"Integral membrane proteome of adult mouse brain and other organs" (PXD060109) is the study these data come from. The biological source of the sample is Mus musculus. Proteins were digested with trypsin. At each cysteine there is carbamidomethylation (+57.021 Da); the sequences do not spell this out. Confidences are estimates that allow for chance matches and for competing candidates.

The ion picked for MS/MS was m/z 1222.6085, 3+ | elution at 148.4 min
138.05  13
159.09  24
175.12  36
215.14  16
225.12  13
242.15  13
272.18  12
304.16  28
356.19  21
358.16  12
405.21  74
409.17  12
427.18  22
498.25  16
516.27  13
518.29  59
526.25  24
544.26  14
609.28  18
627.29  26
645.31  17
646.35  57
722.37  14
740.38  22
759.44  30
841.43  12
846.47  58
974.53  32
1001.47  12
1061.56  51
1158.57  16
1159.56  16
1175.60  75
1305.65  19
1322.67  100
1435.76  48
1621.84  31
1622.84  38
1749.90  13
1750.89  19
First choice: ELDSVTLTCLSNDIGANIQWLFNSQSLQLTER - secure
Formula: C158H253N43O55S | Theoretical neutral mass: 3664.8043 Da | Bond coverage: 17 of 31 | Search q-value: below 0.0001 | Order taken from the database: E1-D3, S4-V5, L7-I18
Assigned peaks:
138.05  13 = ?
159.09  24 = W immonium
175.12  36 = y1
215.14  16 = a2
225.12  13 = b2-H2O
242.15  13 = internal IQ
272.18  12 = ?
304.16  28 = y2
356.19  21 = internal NIQ
358.16  12 = b3
405.21  74 = y3
409.17  12 = ?
427.18  22 = b4-H2O
498.25  16 = ?
516.27  13 = a5
518.29  59 = y4
526.25  24 = b5-H2O
544.26  14 = b5
609.28  18 = ?
627.29  26 = b6-H2O
645.31  17 = b6
646.35  57 = y5
722.37  14 = ?
740.38  22 = b7-H2O
759.44  30 = y6
841.43  12 = b8-H2O
846.47  58 = y7
974.53  32 = y8
1001.47  12 = b9-H2O
1061.56  51 = y9
1158.57  16 = y10-NH3
1159.56  16 = ?
1175.60  75 = y10
1305.65  19 = y11-NH3
1322.67  100 = y11
1435.76  48 = y12
1621.84  31 = y13
1622.84  38 = y13 isotope
1749.90  13 = y14
1750.89  19 = y14 isotope